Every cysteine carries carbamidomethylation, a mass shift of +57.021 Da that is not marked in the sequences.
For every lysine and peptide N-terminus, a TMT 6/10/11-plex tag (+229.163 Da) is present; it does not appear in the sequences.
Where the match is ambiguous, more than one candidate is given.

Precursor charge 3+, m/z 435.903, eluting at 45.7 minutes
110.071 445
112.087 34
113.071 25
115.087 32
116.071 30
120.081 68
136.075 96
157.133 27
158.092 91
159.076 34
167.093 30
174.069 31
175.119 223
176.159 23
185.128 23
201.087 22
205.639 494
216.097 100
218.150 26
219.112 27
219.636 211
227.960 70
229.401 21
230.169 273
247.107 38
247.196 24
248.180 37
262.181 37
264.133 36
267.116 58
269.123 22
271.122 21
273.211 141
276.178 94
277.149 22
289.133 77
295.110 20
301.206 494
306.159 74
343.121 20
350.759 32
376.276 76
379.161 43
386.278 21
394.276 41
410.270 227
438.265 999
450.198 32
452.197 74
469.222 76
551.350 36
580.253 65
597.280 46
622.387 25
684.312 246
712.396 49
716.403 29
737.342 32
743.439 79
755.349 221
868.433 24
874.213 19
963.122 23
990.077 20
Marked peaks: 175.119 (y1); 306.159 (y2); 469.222 (y3); 597.280 (y4); 684.312 (y5); 755.349 (y6); 868.433 (y7); 301.206 (b1); 438.265 (b2); 219.636 (b2++); 551.350 (b3); 276.178 (b3++); 622.387 (b4); 158.092 (y1-NH3); 289.133 (y2-NH3); 452.197 (y3-NH3); 580.253 (y4-NH3); 737.342 (y6-H2O); 273.211 (a1); 410.270 (a2); 157.133 (internal LA-CO); 159.076 (internal AS); 185.128 (internal LA); 216.097 (internal SQ); 267.116 (internal YM-CO); 295.110 (internal YM); 379.161 (internal SQY); 450.198 (internal ASQY); 110.071 (immonium H); 112.087 (immonium R-NH3); 136.075 (immonium Y); 230.169 (tag ion)
First choice: AHLASQYMR
How sure: very strong
Not ruled out: none
Calculated mass: 1304.6862 Da; Protein match: Polyadenylate-binding protein (pAbp, P21187); Neutral mass: 1304.687 Da; Residues whose order the peaks leave open: none

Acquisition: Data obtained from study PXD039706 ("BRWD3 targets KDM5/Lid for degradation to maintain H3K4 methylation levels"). The sample material stems from Drosophila melanogaster. The sample: material: embryos; time: 18-24 h after egg laying; extract: anti-HA immunoprecipitation; mixed conditions: BRWD3-HA IP and Oregon-R control IP, 3 replicates each. Peptides were produced with trypsin as the protease. Fragment spectra were generated by HCD and measured on Orbitrap Fusion.